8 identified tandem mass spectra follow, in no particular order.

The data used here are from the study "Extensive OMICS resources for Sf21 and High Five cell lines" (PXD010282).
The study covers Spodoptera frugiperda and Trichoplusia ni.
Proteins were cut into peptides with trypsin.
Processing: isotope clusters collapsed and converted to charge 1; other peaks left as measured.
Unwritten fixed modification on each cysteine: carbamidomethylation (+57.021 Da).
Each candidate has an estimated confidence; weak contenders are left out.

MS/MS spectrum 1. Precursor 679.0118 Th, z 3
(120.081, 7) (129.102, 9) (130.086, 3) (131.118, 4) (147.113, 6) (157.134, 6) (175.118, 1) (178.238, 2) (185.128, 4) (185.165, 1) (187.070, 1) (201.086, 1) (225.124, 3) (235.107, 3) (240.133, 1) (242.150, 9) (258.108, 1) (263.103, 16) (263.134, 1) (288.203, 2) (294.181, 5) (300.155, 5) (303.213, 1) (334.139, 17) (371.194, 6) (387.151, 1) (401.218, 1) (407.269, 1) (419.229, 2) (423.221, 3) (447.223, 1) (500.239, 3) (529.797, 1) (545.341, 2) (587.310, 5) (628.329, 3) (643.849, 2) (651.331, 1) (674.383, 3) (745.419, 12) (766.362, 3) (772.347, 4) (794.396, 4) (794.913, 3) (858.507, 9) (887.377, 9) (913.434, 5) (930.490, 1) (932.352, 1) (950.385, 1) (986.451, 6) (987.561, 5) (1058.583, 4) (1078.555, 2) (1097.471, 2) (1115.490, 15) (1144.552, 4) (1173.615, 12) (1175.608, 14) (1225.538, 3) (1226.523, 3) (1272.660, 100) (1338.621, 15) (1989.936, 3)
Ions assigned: 147.113 y(1)+ +K; 1078.555 y(9)+; 1175.608 y(10)+ +P; 1272.660 y(11)+ +P; 794.396 y(14)++ +VTD; 263.103 b(2)+ +FD; 334.139 b(3)+ +A; 447.223 b(4)+ +I; 129.102 y(1)-H2O+; 130.086 y(1)-NH3+; 371.194 y(6)-H2O++; 235.107 a(2)+; 419.229 a(4)+; 157.134 AI-CO internal; 185.128 AI internal; 187.070 DA internal; 300.155 DAI internal; 120.081 immonium F
Best candidate: FDAIVTDPPYGVREPTEK picked at isotope +1 (confidence 90%)
Cleavages seen: 7 of 17
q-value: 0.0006
Protein: tRNA (guanine(10)-N(2))-methyltransferase TRMT11 (LOC113493410, A0A7E5VFX7)
Observed mass: 2034.014 Da (M+1 peak)
Stretches of unproven order: F1-D2, V5-D7, Y10-E17

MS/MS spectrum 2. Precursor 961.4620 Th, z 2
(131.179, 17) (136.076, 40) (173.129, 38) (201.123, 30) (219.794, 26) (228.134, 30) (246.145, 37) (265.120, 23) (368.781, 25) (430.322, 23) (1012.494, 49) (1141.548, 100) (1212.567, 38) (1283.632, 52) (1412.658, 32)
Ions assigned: 246.145 y(2)+ +LN; 201.123 b(2)+ +TV; 1012.494 b(9)+; 1141.548 b(10)+ +E; 1212.567 b(11)+ +A; 1283.632 b(12)+ +A; 1412.658 b(13)+ +E; 228.134 y(2)-H2O+; 173.129 a(2)+; 265.120 TY internal; 136.076 immonium Y
Best candidate: TVSPDRNELEAAETYLN (confidence 90%)
Cleavages seen: 7 of 16
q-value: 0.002
Protein: Importin subunit beta-1 (LOC113493477, A0A7E5VG59)
Observed mass: 1920.909 Da
Stretches of unproven order: T1-V2, S3-L9, T14-Y15, L16-N17

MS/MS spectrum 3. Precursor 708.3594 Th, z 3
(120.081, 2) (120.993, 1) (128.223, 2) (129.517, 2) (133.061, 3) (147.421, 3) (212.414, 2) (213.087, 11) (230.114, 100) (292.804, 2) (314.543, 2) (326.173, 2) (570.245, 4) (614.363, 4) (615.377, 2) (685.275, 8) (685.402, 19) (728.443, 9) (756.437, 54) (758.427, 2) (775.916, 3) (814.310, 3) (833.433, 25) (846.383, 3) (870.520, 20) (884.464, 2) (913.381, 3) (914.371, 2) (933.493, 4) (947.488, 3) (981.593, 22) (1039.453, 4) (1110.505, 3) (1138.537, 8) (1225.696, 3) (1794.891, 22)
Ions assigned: 133.061 y(1)+ +N; 230.114 y(2)+ +P; 614.363 b(6)+; 685.402 b(7)+ +A; 756.437 b(8)+ +A; 981.593 b(10)+ +PK; 775.916 b(15)++; 833.433 b(16)++ +D; 1794.891 b(17)+ +E; 947.488 b(18)++ +V; 213.087 y(2)-NH3+; 728.443 a(8)+; 326.173 PLD internal; 570.245 PLDED internal
Best candidate: RLASSVAAPKPLDEDDEVPN (confidence 90%)
Cleavages seen: 9 of 19
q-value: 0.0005
Observed mass: 2122.056 Da
Stretches of unproven order: R1-V6, P9-K10, P11-D15

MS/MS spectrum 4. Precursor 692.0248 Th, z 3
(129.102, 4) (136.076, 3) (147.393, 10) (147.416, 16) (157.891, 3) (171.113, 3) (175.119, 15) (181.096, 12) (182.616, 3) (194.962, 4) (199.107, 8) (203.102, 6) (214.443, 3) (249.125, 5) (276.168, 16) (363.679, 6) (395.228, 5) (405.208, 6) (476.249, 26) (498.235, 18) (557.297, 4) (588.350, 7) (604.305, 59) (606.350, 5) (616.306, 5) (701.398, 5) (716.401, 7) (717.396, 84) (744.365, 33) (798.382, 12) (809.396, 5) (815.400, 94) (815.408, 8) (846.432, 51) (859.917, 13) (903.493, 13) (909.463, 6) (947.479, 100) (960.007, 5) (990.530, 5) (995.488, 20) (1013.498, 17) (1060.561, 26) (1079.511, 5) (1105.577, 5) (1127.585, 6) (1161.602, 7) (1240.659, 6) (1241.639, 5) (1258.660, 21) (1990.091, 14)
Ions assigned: 175.119 y(1)+ +R; 276.168 y(2)+ +T; 405.208 y(3)+ +E; 476.249 y(4)+ +A; 604.305 y(5)+ +Q; 717.396 y(6)+ +I; 846.432 y(7)+ +E; 947.479 y(8)+ +T; 1060.561 y(9)+ +L; 1161.602 y(10)+ +T; 1258.660 y(11)+ +P; 616.306 b(6)+; 744.365 b(7)+ +Q; 815.400 b(8)+ +A; 1013.498 b(10)+ +PT; 1240.659 y(11)-H2O+; 1241.639 y(11)-NH3+; 498.235 b(5)-NH3+; 249.125 b(5)-H2O++; 363.679 b(7)-H2O++; 798.382 b(8)-NH3+; 995.488 b(10)-H2O+; 171.113 PT-CO internal; 181.096 PT-H2O internal; 199.107 PT internal
Best candidate: KGSNQTQAPTLTEIQAETR picked at isotope +1 (confidence 99%)
Cleavages seen: 13 of 18
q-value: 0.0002
Observed mass: 2073.053 Da (M+1 peak)
Stretches of unproven order: K1-T6

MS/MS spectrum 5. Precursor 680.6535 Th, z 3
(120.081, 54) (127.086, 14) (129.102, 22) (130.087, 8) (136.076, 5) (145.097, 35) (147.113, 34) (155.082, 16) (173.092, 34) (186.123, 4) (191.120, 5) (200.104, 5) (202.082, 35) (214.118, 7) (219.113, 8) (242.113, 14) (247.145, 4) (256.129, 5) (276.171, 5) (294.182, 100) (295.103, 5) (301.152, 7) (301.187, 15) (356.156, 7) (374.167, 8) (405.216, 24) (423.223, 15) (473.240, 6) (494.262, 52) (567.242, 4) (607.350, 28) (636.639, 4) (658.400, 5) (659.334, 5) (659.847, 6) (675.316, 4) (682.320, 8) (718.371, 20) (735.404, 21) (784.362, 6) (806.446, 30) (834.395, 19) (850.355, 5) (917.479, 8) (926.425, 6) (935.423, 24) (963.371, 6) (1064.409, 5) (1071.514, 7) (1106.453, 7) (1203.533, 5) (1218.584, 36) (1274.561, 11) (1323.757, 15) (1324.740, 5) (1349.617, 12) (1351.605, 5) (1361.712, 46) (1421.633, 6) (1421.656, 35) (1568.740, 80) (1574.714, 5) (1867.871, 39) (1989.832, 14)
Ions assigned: 147.113 y(1)+ +K; 294.182 y(2)+ +F; 423.223 y(3)+ +E; 494.262 y(4)+ +A; 607.350 y(5)+ +I; 735.404 y(6)+ +Q; 806.446 y(7)+ +A; 1071.514 y(9)+ +D[+21.9819]Q; 1218.584 y(10)+ +F; 1349.617 y(11)+ +M; 675.316 y(11)++; 784.362 y(13)++ +FA; 1867.871 y(16)+ +SNV; 173.092 b(2)+ +AT; 374.167 b(4)+ +SN; 473.240 b(5)+ +V; 1106.453 b(10)+; 129.102 y(1)-H2O+; 130.087 y(1)-NH3+; 276.171 y(2)-H2O+; 405.216 y(3)-H2O+; 718.371 y(6)-NH3+; 917.479 y(8)-NH3+; 155.082 b(2)-H2O+; 242.113 b(3)-H2O+; 356.156 b(4)-H2O+; 145.097 a(2)+; 186.123 NV-CO internal; 191.120 FA-CO internal; 200.104 QA internal; 202.082 SN internal; 214.118 NV internal; 219.113 FA internal; 247.145 VF internal; 301.152 SNV internal; 120.081 immonium F
Best candidate: ATSNVFAMFDQAQIAEFK + a sodium ion in place of a proton (+21.982 Da) (site open) (confidence 90%)
Protein: Myosin regulatory light chain sqh (LOC118274584, A0A2H1W6X1)
Observed mass: 2038.939 Da

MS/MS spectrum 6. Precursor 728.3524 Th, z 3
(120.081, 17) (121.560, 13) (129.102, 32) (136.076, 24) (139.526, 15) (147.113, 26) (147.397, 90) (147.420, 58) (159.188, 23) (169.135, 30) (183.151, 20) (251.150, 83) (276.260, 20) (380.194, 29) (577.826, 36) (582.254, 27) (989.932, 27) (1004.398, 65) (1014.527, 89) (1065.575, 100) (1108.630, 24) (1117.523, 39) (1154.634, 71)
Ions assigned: 147.113 y(1)+ +K; 1065.575 y(9)+; 251.150 b(2)+ +LH; 380.194 b(3)+ +E; 582.254 b(5)+ +SD; 1004.398 b(9)+; 129.102 y(1)-H2O+; 136.076 immonium Y
Best candidate: LHESDYGSDLPTVQHELNK picked at isotope +1 (confidence 90%)
Cleavages seen: 6 of 18
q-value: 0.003
Protein: Uncharacterized protein LOC113494126 isoform X1 (LOC113494126, A0A7E5VIJ3)
Observed mass: 2182.035 Da (M+1 peak)
Stretches of unproven order: L1-H2, S4-D5, Y6-D9, P11-N18

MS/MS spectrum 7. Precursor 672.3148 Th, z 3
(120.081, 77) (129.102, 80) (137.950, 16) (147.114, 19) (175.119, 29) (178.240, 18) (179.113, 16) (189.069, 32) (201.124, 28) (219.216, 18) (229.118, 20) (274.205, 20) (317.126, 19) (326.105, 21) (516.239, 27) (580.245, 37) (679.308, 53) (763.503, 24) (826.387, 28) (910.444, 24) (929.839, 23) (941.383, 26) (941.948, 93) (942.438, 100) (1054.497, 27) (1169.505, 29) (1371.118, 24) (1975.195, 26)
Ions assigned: 175.119 y(1)+ +R; 580.245 y(4)+ +EM[+15.9949]E; 679.308 y(5)+ +V; 826.387 y(6)+ +F; 1054.497 y(8)+ +LD; 1169.505 y(9)+ +D; 941.948 y(17)++; 189.069 b(2)+ +MG; 317.126 b(4)+ +GA; 516.239 y(4)-CH4SO+; 942.438 b(10)-H2O+; 201.124 LD-CO internal; 229.118 LD internal; 120.081 immonium F
Best candidate: MGGAEGTKLDLDFVEM[+15.9949]ER picked at isotope +1 (confidence 99%)
Cleavages seen: 9 of 17
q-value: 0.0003
Observed mass: 2013.923 Da (M+1 peak)
Stretches of unproven order: G3-A4, E5-L9, L11-D12, E15-E17

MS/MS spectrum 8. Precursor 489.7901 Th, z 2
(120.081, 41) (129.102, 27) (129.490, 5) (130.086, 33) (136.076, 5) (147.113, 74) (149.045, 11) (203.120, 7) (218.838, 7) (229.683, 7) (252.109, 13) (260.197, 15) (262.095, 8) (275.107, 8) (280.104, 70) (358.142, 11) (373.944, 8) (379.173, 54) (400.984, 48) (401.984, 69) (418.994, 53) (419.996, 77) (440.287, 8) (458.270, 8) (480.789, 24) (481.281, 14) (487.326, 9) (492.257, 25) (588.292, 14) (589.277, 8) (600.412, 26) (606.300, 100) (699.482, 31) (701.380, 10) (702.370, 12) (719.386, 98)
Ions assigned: 147.113 y(1)+ +K; 260.197 y(2)+ +I; 487.326 y(4)+ +NL; 600.412 y(5)+ +L; 699.482 y(6)+ +V; 280.104 b(2)+ +[+27.9949]-NH; 379.173 b(3)+ +V; 492.257 b(4)+ +L; 606.300 b(5)+ +N; 719.386 b(6)+ +L; 129.102 y(1)-H2O+; 130.086 y(1)-NH3+; 262.095 b(2)-H2O+; 588.292 b(5)-H2O+; 589.277 b(5)-NH3+; 701.380 b(6)-H2O+; 252.109 a(2)+; 480.789 prec-H2O++; 481.281 prec-NH3++; 440.287 VLNL internal
Best candidate: [+27.9949]-NHVLNLIK (confidence 90%)
Cleavages seen: 6 of 7
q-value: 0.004
Protein: Uncharacterized protein LOC113494674 (LOC113494674, A0A7E5VKN5)
Observed mass: 977.566 Da
Stretches of unproven order: N1-H2